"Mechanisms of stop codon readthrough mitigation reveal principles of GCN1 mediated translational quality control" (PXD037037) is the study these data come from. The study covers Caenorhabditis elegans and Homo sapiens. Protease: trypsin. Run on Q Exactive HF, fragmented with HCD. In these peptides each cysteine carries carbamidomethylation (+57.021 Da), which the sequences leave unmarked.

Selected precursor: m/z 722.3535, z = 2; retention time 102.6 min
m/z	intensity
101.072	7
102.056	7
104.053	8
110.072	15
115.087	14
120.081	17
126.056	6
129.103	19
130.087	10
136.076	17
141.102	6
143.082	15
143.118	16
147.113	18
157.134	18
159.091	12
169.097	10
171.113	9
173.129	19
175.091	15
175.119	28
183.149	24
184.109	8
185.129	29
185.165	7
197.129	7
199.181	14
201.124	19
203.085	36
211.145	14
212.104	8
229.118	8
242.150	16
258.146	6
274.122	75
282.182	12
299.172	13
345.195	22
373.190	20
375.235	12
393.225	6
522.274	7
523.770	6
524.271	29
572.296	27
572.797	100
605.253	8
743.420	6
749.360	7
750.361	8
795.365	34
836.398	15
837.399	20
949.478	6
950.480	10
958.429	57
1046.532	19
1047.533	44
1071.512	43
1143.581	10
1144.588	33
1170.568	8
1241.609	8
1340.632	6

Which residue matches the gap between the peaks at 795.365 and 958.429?
For a gap of 163.064, the match is tyrosine (Y), with residue mass 163.063.

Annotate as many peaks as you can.
- 175.119: y1+
- 393.225: y3+
- 795.365: y7+
- 958.429: y8+
- 1071.512: y9+
- 1241.609: y11+
- 203.085: b2+
- 274.122: b3+
- 373.190: b4+
- 175.091: a2+
- 345.195: a4+
- 242.150: int AAV
- 102.056: immonium E
- 104.053: immonium M
- 120.081: immonium F
- 136.076: immonium Y

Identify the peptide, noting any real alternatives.
MAAVIYGSEEFAR
Est. probability: 0.99
Not ruled out: none